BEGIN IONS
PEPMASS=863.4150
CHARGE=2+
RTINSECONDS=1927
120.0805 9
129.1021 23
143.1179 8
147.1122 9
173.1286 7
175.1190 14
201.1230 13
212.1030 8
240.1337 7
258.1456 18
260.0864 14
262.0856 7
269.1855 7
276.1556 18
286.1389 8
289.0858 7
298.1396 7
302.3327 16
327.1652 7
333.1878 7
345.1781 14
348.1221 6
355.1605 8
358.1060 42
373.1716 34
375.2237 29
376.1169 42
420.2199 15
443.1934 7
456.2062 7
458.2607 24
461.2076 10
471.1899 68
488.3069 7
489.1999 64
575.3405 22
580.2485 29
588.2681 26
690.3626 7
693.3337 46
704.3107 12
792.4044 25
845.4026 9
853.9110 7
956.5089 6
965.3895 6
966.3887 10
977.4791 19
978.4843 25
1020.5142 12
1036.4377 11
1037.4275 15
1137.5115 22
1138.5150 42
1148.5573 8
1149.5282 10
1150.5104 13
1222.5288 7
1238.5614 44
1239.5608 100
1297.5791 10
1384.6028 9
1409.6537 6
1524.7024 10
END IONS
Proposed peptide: FAGSTNGAGDTGLIM(ox)AAR
ID confidence: very likely
Elemental formula: C71H116N22O26S
Precursor error: +0.2 ppm
Intensity explained: 6%
Backbone bonds with an ion: 6 of 17
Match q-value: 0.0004
Species: Giardia duodenalis
Stretches of unproven order: F1-N6, G7-A8, G9-G12, I14-M15
Ions assigned: 175.1190 is y1+, 1020.5142 is y10+, 1036.4377 is b12+, 1149.5282 is b13+, 120.0805 is imm(F), 1148.5573 is y12+, 1409.6537 is b15+
Likely also present: LSDGITC(cam)NAVLC(cam)SGTR, 2+, precursor 862.41. Ions: 201.1230 is b2+, 333.1878 is y3+, 373.1716 is b4+, 420.2199 is y4+, 580.2485 is y5+, 693.3337 is y6+, 792.4044 is y7+, 977.4791 is y9+, 1137.5115 is y10+, 1238.5614 is y11+

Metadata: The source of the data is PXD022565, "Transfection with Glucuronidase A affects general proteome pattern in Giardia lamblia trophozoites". Organism: Giardia duodenalis assemblage B. Recorded for this sample: strain: WBC6; material: trophozoites; genotype: wild type (untransfected); medium: modified TYI-S-33. The peptides come from proteins digested with trypsin. Data were collected with HCD fragmentation on Q Exactive HF.